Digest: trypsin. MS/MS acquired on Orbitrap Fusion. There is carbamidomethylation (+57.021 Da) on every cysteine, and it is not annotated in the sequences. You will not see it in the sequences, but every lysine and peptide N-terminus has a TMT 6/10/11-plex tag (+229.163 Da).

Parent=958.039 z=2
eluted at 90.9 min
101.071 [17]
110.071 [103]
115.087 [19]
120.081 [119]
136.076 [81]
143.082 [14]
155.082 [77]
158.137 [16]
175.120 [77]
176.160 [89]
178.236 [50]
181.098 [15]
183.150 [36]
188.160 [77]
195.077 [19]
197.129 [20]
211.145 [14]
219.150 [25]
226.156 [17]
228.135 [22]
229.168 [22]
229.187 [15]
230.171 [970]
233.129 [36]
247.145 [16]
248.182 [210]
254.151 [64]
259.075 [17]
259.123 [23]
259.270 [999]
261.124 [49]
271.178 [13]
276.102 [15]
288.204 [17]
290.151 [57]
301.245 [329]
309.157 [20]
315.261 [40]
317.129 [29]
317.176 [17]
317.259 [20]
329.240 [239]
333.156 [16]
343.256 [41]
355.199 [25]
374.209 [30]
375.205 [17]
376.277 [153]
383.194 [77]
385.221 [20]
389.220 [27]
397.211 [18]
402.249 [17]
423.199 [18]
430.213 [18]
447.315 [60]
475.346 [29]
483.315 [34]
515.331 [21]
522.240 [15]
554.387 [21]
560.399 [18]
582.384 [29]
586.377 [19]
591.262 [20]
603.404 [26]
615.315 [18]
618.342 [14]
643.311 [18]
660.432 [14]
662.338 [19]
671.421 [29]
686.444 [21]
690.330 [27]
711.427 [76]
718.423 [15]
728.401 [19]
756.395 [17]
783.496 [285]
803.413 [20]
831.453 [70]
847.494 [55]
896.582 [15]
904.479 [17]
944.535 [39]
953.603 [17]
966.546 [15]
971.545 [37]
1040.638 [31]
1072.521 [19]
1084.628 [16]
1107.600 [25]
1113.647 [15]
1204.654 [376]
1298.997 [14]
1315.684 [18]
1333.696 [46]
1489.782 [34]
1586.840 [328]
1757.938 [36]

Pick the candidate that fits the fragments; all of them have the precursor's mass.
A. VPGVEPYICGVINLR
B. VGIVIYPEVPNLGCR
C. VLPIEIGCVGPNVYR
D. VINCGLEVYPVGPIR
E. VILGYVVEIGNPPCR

A fits best.

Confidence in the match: 0.99
What each peak is:
136.08 → Imm-Y
175.12 → y1
230.17 → cleaved tag
254.15 → int(PGV)
271.18 → y2-NH3
288.20 → y2
301.25 → a1
317.13 → int(CGV)
329.24 → b1
374.21 → int(PYI)
383.19 → int(PGVE)
385.22 → y3-NH3
402.25 → y3
430.21 → int(ICGV)
483.32 → b3
515.33 → y4
554.39 → a4
582.38 → b4
591.26 → int(PYICG)
643.31 → int(PGVEPY)
671.42 → y6
690.33 → int(PYICGV)
711.43 → b5
831.45 → y7
944.54 → y8
971.55 → b7
1084.63 → b8
1107.60 → y9
1204.65 → y10
1315.68 → y11-H2O
1333.70 → y11
1489.78 → y13
1586.84 → y14